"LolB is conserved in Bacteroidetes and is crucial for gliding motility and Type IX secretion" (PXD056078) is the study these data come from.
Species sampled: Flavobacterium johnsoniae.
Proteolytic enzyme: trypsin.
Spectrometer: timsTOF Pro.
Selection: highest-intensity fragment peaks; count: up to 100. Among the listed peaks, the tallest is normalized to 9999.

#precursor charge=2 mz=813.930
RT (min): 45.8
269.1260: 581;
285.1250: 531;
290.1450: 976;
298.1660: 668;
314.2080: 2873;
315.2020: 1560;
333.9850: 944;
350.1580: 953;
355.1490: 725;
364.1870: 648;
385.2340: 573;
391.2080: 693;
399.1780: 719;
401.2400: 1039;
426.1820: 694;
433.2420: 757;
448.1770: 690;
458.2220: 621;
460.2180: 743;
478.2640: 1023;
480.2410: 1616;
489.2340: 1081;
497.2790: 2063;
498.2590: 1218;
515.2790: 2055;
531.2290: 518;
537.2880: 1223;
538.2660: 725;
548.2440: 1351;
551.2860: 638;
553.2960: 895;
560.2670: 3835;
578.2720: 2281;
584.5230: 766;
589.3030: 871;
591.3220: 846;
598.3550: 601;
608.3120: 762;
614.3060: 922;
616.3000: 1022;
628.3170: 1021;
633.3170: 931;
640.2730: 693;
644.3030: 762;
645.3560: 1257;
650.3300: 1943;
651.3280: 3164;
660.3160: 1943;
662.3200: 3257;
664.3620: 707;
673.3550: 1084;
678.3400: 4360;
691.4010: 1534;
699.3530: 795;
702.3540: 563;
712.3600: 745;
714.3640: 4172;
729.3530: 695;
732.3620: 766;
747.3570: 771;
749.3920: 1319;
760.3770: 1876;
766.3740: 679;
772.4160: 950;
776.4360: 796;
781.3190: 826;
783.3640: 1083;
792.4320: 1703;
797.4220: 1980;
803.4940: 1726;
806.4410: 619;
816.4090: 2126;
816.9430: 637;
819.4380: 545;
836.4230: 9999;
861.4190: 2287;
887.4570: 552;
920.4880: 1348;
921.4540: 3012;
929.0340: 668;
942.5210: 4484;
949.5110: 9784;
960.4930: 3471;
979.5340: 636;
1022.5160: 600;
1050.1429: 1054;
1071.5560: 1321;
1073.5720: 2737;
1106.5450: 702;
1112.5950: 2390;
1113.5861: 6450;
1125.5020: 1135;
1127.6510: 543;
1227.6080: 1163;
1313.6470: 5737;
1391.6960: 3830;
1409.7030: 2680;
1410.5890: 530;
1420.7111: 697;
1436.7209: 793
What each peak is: 290.1450: y2, 650.3300: y5, 749.3920: y6, 836.4230: y7, 949.5110: y8, 1313.6470: y11, 314.2080: b3, 401.2400: b4, 515.2790: b5, 678.3400: b6, 732.3620: y6-NH3, 1409.7030: y12-NH3, 497.2790: b5-H2O, 498.2590: b5-NH3, 960.4930: b9-NH3, 1073.5720: b10-H2O, 364.1870: internal-YIS
Sequences that fit:
#1 TVISNYISVNFVDR (prob. 99%)
Modifications: none; Explained intensity: 34%; Backbone bonds with an ion: 8 of 13; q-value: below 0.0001; Observed mass: 1625.845 Da; Order taken from the database: T1-I3, N10-V12, D13-R14